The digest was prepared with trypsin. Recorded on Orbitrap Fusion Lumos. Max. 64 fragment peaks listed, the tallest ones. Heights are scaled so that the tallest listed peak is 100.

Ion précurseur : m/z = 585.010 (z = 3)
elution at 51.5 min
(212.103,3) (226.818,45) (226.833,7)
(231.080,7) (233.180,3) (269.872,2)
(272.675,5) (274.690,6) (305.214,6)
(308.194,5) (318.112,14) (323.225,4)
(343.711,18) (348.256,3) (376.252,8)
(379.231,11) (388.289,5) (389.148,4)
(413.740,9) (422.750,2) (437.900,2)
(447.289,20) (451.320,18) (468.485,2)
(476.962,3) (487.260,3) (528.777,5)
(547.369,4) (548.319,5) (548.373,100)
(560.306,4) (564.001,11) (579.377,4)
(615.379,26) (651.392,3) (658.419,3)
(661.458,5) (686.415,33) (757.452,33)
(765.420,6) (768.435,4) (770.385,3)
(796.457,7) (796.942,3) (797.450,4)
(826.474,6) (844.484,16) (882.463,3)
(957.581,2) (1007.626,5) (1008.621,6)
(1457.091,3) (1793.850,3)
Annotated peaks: 451.320 = y1 +K(tmtpro) | 548.373 = y2 +P | 274.690 = y2++ | 661.458 = y3 +I | 376.252 = b1 +(tmtpro)-A | 447.289 = b2 +A | 615.379 = b4 +PA | 686.415 = b5 +A | 757.452 = b6 +A | 844.484 = b7 +S | 826.474 = b7-H2O | 348.256 = a1 | 658.419 = a5 | 305.214 = tag ion
Shortlist:
  (tmtpro)-AAPAAASM(ox)TIPK(tmtpro) | firm, 99%
Elemental formula: C65[13C]14H135N15[15N]4O22S
Calculated monoisotopic mass: 1752.0101 Da
Share of listed intensity explained: 54%
Bond coverage: 9 of 11
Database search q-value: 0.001
Protein match: Dihydrolipoamide acetyltransferase component of pyruvate dehydrogenase complex (pdhC, Q6MPR6)
Observed mass: 1752.008 Da
Order taken from the database: P3-A4, M8-T9